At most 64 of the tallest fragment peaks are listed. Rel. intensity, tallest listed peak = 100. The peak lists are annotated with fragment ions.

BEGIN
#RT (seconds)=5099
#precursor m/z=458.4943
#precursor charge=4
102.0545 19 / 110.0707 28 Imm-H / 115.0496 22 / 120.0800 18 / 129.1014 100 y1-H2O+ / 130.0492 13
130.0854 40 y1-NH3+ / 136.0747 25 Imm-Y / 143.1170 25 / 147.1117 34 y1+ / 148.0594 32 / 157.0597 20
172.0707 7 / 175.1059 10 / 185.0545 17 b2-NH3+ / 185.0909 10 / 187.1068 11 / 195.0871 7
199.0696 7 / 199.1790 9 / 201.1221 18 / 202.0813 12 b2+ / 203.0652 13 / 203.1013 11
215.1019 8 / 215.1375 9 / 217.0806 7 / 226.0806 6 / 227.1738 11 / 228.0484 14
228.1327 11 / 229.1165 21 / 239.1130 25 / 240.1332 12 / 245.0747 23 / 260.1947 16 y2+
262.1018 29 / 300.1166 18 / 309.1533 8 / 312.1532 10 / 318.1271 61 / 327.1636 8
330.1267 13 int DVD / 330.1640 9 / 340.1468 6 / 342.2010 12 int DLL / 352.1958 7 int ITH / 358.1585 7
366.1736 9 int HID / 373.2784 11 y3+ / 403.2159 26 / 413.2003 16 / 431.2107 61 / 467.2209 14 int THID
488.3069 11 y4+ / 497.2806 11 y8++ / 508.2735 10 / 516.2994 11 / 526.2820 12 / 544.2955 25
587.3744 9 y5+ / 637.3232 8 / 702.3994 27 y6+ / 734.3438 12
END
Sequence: SNGITHIDYKDVDLLK, 99%
Modified residues: none
Elemental formula: C81H131N21O27
Theoretical neutral mass: 1829.9523 Da
Share of listed intensity explained: 35%
Cleavages seen: 8 of 15
From protein: Small ribosomal subunit protein bS18 (rpsR, P21475)
Residues: 20-35
Taxon: Bacillus subtilis
Residues whose order the peaks leave open: S1-N2, G3-D8, Y9-K10

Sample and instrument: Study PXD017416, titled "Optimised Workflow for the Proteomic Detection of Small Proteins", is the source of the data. Origin (species): Bacillus subtilis subsp. subtilis str. 168. The enzyme used for digestion was trypsin. Fragmentation: HCD.